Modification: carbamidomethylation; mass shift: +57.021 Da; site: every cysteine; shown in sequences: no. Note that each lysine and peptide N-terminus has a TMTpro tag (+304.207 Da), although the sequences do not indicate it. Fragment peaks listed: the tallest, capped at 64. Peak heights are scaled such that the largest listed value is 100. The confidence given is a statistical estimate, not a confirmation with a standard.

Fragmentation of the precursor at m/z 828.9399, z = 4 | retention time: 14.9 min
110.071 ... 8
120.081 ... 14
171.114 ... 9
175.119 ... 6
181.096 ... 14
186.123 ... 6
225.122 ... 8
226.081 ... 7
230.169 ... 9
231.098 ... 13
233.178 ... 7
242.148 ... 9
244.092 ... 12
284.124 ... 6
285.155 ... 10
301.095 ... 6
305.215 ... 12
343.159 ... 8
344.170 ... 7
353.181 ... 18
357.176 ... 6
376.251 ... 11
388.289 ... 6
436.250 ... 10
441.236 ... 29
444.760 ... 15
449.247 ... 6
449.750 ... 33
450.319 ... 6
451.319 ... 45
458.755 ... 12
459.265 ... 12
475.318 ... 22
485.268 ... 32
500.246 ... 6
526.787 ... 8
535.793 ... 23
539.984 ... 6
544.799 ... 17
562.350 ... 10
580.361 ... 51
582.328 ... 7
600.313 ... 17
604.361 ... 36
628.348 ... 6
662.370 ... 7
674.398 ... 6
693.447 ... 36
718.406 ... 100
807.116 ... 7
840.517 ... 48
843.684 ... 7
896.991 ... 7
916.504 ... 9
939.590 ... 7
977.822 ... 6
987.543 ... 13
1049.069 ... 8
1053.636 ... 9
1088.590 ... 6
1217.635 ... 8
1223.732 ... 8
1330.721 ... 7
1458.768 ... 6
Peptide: AVENPTATEIQDVCSAVGLNVFLEK (90%)
Modifications: only the fixed ones
Precursor mass error: -7.9 ppm
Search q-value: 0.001
Protein's organism: Homo sapiens
Precursor neutral mass: 3311.730 Da
Stretches of unproven order: P5-T6, D12-V17, G18-L19
Fragment matches:
120.081 imm F
171.114 internal-AV
226.081 internal-EN-H2O
231.098 internal-TE
242.148 internal-IQ
244.092 internal-EN
285.155 internal-GLN
305.215 intact tag
343.159 internal-VEN
357.176 internal-IQD
376.251 b1
451.319 y1
475.318 b2
562.350 y2-H2O
580.361 y2
604.361 b3
693.447 y3
718.406 b4
840.517 y4
916.504 b6
939.590 y5
987.543 b7
1053.636 y6
1088.590 b8
1217.635 b9
1223.732 y8
1330.721 b10
1458.768 b11

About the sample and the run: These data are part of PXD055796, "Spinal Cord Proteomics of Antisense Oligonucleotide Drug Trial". Origin (species): Homo sapiens. The peptides result from digestion with trypsin. Instrument: Orbitrap Astral, HCD.